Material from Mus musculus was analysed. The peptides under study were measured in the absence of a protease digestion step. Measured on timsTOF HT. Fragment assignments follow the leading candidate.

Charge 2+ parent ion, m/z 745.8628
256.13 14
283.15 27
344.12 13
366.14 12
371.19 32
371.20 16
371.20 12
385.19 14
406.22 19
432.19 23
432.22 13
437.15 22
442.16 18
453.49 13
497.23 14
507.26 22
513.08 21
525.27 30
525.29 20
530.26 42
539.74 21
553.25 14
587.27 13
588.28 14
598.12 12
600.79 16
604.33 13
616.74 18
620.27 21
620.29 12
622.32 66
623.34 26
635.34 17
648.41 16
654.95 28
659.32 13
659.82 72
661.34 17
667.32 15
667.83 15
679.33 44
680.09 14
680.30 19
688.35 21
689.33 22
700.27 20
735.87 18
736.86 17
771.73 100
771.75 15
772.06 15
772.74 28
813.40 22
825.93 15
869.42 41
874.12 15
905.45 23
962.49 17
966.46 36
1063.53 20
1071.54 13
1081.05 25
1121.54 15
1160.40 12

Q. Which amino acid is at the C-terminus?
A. Proline, symbol P.

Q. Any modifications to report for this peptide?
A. No, none.

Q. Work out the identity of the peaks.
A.
y3-H2O	256.13
y4	371.19
y6-H2O	507.26
y6	525.27
b5	530.26
b13-NH3++	600.79
y7	622.32
b14++	659.82
y8-H2O	661.34
y8	679.33
b15++	688.35
p-H2O++	736.86
b9	869.42
b10	966.46
b11	1063.53

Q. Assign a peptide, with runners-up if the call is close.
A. KNGETGPQGPPGPTGP - 99%

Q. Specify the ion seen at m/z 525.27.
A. That peak, m/z 525.27, is y6: the last 6 residues (PGPTGP), charge 1+.

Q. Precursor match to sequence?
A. A theoretical m/z of 745.8653 puts the error at -3.4 ppm.

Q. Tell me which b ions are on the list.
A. b5, b9, b10, b11, b14 and b15.

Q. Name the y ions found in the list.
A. y4, y6, y7 and y8.